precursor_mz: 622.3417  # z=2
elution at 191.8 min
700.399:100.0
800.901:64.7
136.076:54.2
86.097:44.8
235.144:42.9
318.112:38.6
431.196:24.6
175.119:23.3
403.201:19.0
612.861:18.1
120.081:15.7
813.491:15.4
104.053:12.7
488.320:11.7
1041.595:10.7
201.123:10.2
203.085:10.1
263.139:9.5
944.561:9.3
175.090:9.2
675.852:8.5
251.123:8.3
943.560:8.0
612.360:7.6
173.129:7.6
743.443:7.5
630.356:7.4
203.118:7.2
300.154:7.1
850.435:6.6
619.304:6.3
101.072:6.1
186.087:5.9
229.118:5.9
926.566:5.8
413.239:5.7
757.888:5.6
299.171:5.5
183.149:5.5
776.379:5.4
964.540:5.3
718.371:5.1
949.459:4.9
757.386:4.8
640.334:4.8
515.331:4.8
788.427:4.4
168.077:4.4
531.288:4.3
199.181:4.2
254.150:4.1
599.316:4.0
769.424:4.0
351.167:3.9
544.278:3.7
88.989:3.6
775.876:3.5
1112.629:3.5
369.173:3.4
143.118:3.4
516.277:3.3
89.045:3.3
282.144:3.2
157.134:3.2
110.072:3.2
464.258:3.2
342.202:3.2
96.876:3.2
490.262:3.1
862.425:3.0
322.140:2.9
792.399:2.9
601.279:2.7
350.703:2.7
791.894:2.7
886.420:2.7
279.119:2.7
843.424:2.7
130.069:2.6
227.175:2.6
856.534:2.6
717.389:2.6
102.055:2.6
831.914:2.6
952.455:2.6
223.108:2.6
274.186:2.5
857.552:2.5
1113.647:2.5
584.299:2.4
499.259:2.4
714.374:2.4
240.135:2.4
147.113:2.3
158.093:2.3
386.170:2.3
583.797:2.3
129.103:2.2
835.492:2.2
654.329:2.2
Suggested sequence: MADLIPDLISR
Chance of being right: 99%
Mods: none
Intensity explained: 41%
Bonds covered: 7 of 10
Order taken from the database: P6-D7, L8-S10
Fragment assignments:
y6 700.399
Imm-L/I 86.097
b3 318.112
b4 431.196
y1 175.119
a4 403.201
y7 813.491
Imm-M 104.053
y4 488.320
y9 1041.595
b2 203.085
a2 175.090
internal ADL 300.154
y8 926.566
internal ADLI 413.239
b5 544.278
y10 1112.629
internal DLI 342.202
y6^2 350.703
y1-17 158.093

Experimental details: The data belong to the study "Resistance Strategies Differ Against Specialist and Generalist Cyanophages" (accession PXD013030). Sample conditions: organism: Synechococcus; treatment: cyanophage infection. Proteins were subjected to digestion with trypsin. Fragmentation by HCD; spectra measured on Q Exactive.